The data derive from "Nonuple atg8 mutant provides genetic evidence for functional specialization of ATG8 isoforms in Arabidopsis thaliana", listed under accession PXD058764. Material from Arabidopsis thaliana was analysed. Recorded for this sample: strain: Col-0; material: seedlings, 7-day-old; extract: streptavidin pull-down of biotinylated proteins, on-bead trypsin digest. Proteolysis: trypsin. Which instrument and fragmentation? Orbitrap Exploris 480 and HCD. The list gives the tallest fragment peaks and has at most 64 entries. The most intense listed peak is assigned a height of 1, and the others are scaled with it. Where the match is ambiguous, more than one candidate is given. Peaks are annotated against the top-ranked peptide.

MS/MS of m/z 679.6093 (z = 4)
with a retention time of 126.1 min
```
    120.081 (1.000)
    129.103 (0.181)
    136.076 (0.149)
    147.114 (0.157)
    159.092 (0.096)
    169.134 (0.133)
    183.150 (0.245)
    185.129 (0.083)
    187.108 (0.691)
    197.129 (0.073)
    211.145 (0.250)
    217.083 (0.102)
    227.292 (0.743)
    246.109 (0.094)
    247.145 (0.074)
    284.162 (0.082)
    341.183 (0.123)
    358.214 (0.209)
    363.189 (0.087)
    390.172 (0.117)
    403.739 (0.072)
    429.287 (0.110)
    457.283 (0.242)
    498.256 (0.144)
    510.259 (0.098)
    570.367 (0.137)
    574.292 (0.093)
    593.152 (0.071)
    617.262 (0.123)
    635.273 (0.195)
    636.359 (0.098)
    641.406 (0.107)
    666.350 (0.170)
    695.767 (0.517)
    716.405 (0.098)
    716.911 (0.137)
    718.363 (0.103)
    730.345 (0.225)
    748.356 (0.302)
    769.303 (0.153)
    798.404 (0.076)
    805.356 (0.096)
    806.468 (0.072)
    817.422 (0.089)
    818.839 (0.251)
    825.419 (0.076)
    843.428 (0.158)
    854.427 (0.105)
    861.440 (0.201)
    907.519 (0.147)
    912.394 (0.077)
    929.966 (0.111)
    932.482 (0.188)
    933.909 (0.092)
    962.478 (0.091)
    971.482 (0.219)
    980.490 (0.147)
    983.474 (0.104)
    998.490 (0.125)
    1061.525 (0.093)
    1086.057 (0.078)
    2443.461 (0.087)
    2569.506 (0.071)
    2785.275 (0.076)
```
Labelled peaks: Imm-F (120.081), y2 (187.108), b3 (246.109), int(PVS) (284.162), b4-H2O (341.183), int(PLF) (358.214), int(IM(ox)E) (390.172), int(PLFV) (457.283), int(PVSVD) (498.256), int(PLFVI) (570.367), b6-H2O (617.262), b6 (635.273), int(PLFVIA) (641.406), b7-H2O (730.345), b7 (748.356), b8-H2O (843.428), b8 (861.440), b18^2 (929.966), b9 (932.482), b19-H2O^2 (971.482), b19^2 (980.490), b10 (1061.525)
Shortlist:
- SGTIM(ox)ELLAEDGKPVSVDTPLFVIAP: 90%
Calculated mass: 2714.4088 Da
Mass error: -0.3 ppm
Share of listed intensity explained: 46%